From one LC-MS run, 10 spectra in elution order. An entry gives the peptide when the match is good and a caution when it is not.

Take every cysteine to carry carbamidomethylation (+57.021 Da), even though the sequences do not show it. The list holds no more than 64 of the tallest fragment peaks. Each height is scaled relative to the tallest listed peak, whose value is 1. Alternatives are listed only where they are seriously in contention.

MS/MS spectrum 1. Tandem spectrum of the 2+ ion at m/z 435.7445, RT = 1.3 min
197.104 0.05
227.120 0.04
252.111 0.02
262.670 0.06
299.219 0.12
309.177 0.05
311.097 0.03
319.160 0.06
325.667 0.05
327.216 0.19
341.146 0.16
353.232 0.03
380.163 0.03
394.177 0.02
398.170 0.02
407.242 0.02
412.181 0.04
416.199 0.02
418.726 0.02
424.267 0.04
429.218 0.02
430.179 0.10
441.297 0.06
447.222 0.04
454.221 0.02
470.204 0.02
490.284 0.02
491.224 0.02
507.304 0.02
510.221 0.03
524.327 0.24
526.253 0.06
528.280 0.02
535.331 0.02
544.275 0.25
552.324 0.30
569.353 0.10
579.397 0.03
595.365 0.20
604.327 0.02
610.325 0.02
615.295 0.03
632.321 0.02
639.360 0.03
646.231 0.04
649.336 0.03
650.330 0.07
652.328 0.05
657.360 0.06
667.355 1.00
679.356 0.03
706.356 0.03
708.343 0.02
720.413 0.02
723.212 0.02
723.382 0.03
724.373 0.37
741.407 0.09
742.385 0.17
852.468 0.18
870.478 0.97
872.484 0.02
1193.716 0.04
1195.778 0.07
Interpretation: no peptide assigned

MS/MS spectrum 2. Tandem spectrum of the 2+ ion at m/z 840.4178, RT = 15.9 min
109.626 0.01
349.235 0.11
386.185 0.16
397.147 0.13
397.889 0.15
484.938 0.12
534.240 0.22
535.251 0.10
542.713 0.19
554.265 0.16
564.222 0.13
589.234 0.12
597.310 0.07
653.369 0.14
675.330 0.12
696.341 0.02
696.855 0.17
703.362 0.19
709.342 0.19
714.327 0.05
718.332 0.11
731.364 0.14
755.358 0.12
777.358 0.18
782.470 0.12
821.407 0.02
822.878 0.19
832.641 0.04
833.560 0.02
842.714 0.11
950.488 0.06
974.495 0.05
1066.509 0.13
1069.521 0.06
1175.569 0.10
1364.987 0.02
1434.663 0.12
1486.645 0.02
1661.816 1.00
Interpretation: unassigned

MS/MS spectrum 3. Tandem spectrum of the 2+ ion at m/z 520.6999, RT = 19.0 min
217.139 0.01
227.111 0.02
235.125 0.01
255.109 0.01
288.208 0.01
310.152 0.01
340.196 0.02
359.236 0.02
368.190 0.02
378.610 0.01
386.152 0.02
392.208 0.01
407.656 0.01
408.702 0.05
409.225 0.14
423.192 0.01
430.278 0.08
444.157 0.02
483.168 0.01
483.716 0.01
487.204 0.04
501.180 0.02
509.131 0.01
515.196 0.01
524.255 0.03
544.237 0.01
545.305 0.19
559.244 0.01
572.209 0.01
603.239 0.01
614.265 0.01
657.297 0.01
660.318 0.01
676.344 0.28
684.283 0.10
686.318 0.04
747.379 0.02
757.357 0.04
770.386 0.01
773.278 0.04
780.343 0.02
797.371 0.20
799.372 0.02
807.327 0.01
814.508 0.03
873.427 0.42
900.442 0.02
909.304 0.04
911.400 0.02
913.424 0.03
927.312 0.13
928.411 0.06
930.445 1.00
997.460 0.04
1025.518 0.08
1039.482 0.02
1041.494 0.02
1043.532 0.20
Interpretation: no reliable match

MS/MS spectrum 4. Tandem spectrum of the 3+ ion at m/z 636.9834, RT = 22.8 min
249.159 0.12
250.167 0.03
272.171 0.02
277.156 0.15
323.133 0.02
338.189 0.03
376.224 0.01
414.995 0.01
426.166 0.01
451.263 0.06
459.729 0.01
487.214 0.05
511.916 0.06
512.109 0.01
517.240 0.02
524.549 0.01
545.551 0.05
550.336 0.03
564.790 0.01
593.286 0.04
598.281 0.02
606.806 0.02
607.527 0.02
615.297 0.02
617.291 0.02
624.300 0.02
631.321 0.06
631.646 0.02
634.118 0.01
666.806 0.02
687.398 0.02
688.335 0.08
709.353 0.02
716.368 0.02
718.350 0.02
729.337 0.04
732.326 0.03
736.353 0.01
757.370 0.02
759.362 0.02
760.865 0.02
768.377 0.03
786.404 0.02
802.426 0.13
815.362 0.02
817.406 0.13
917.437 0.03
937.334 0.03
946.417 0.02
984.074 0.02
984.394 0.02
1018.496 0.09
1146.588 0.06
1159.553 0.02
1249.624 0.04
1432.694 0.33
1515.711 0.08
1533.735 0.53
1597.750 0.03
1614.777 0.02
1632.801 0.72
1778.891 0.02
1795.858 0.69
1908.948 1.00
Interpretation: not identified

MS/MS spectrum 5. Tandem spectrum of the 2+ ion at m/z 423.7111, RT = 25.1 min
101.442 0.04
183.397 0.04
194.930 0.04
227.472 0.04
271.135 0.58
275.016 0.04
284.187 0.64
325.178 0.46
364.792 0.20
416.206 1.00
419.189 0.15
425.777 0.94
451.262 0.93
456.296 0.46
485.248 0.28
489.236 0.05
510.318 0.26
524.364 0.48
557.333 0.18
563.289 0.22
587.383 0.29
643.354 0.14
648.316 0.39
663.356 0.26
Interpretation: QM[+15.9949]DIAPR (confidence 35%)
Peak annotations: [(456.296, "y4")]

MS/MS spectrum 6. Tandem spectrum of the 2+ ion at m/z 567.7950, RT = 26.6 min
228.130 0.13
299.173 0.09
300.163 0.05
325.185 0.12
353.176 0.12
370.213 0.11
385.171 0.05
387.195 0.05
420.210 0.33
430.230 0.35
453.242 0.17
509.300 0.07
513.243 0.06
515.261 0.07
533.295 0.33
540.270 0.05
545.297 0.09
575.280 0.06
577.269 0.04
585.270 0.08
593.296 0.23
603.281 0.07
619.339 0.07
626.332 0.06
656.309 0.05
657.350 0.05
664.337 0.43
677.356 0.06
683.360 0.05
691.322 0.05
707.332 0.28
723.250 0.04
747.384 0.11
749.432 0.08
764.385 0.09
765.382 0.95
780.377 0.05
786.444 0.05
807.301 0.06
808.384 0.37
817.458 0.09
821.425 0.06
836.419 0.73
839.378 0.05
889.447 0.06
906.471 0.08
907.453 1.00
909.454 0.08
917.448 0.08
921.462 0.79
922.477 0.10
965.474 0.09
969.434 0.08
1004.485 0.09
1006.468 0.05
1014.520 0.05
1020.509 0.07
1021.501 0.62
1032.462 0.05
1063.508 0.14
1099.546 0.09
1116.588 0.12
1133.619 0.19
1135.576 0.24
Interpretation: no reliable match

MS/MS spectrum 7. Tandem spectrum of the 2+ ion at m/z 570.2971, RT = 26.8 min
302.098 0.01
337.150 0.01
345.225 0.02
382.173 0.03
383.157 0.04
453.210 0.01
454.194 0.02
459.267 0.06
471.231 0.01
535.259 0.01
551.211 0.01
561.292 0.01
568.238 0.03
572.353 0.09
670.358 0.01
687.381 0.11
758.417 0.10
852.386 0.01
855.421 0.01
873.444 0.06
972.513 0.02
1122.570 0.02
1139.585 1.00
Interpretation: unassigned

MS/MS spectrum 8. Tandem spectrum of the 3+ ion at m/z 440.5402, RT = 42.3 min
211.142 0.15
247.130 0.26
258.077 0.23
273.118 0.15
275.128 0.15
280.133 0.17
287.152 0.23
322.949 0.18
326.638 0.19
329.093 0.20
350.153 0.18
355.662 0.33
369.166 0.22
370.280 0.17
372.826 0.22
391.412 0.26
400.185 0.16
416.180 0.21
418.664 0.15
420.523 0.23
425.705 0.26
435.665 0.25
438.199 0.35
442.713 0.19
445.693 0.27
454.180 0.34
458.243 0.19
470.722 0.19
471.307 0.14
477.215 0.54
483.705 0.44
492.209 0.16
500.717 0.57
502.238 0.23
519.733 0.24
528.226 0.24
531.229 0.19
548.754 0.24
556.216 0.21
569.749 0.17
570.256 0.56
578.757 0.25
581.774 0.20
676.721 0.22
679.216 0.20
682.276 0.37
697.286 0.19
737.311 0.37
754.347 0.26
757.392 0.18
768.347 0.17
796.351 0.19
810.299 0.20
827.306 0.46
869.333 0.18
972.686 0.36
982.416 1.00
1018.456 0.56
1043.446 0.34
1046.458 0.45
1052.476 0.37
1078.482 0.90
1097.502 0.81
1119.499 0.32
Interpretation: no peptide assigned

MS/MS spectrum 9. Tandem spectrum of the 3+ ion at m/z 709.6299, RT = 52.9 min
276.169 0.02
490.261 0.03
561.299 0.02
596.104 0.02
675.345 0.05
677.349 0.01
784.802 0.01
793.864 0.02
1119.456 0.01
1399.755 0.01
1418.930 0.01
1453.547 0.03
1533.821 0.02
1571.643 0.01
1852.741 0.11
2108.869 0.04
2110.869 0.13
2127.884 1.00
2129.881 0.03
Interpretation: unidentified

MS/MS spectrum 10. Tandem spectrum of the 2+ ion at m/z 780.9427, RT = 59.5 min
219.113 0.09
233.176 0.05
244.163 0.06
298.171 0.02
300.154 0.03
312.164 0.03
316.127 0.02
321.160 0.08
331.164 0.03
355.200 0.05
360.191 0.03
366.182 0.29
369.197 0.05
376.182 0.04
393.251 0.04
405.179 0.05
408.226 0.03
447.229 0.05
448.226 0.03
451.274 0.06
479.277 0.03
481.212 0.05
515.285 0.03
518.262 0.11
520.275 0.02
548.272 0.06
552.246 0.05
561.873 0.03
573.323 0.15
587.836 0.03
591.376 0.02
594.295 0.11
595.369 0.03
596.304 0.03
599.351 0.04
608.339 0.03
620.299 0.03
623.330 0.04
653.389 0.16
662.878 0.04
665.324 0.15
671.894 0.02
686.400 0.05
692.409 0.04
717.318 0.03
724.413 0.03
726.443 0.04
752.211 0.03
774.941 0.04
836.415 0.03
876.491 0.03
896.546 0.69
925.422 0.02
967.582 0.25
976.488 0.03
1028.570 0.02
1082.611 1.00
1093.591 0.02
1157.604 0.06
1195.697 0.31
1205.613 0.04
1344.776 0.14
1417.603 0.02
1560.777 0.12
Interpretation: unidentified

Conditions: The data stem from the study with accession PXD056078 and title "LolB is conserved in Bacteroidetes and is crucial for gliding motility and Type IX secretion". Species: Flavobacterium johnsoniae. The digest was prepared with trypsin. MS/MS acquired on timsTOF Pro.